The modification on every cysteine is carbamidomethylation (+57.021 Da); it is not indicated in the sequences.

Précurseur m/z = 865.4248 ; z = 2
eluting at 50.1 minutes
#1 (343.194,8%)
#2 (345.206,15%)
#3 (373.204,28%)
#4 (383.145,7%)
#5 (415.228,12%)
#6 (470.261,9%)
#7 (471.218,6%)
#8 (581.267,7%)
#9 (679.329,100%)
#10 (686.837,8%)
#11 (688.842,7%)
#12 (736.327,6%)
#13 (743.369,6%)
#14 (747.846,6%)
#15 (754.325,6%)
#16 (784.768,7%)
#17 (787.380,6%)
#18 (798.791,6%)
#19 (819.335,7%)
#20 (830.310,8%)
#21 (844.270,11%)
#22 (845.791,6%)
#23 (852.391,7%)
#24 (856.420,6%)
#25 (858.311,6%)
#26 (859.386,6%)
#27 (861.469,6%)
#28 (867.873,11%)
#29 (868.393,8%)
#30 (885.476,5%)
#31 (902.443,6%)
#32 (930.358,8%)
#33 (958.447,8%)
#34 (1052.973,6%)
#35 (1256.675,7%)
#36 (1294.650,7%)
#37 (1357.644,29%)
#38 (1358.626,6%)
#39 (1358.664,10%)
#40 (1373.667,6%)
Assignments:
679.329 → y12++
1357.644 → y12
373.204 → b4
470.261 → b5
856.420 → b9
743.369 → y6-H2O
Proposed peptide: TTGIPPDSSLVTYELH
Confidence in the match: 0.45
Observed mass: 1728.835 Da

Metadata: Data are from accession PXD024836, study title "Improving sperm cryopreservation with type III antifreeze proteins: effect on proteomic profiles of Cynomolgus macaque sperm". Experimental condition: organism: Macaca fascicularis; material: sperm. Proteolytic enzyme: trypsin. Which instrument? timsTOF Pro.